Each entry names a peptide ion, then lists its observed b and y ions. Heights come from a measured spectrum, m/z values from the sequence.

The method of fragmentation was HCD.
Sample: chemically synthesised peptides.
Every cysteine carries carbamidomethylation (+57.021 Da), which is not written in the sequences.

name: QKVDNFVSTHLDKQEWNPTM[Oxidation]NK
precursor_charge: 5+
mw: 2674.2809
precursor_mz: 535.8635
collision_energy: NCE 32
mz: [147.113,261.156,303.649,356.229,408.191,471.256,509.239,552.931,585.299,606.292,615.625,648.648,697.670,703.822,720.334,732.367,828.894,906.414,972.468]
intensity: [19,12,31,3,13,7,18,12,12,100,25,23,6,6,22,11,9,8,15]
ann: ["y1","y2","y5^2","b3","y3","b4","y4","y13^3","b5","y5","y15^3","y16^3","y17^3","y11^2","y6","b6","y13^2","y7","y16^2"]

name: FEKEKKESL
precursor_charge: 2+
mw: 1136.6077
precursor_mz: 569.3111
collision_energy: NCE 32
mz: [132.102,219.134,277.118,431.256,460.248,476.271,495.777,503.764,534.256,604.366,662.351,733.409,790.446,861.504,919.488,990.547]
intensity: [14,36,37,100,37,30,44,38,25,40,7,45,11,92,15,17]
ann: ["y1","y2","b2","y7^2","b7^2","y4","y8^2","b8^2","b4","y5","b5","y6","b6","y7","b7","y8"]

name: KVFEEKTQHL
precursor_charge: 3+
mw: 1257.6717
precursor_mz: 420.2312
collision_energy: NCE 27
mz: [132.102,228.171,249.637,269.161,313.685,375.239,378.206,397.219,431.737,442.727,495.766,498.267,504.282,516.261,564.296,565.796,626.362,633.324,755.405,761.419,884.447,990.525,1031.516]
intensity: [22,5,4,28,8,4,25,6,2,7,4,43,10,100,31,79,12,7,13,2,14,1,3]
ann: ["y1","b2","y4^2","y2","y5^2","b3","y6^2","y3","b7^2","y7^2","b8^2","y4","b4","y8^2","b9^2","y9^2","y5","b5","y6","b6","y7","b8","y8"]

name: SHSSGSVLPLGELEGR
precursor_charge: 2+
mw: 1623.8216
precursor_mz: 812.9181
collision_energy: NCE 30
mz: [175.119,225.098,232.140,312.130,399.162,456.184,474.267,543.216,642.284,660.331,725.862,755.368,769.402,870.468,983.552,1082.620,1226.674,1313.706,1400.738]
intensity: [2,100,10,24,3,7,7,11,20,10,3,34,8,94,37,14,15,25,51]
ann: ["y1","b2","y2","b3","b4","b5","y4","b6","b7","y6","b15^2","b8","y15^2","y8","y9","y10","y12","y13","y14"]

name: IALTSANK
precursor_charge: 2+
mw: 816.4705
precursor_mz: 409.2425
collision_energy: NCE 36
mz: [147.113,185.128,261.156,332.193,419.225,520.273,633.357,704.394]
intensity: [37,100,88,45,69,68,35,37]
ann: ["y1","b2","y2","y3","y4","y5","y6","y7"]

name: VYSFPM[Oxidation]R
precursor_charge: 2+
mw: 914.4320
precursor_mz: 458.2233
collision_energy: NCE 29
mz: [175.119,263.139,283.641,350.171,408.689,419.207,566.276,653.308,816.371]
intensity: [9,23,2,5,1,28,16,100,20]
ann: ["y1","b2","y4^2","b3","y6^2","y3","y4","y5","y6"]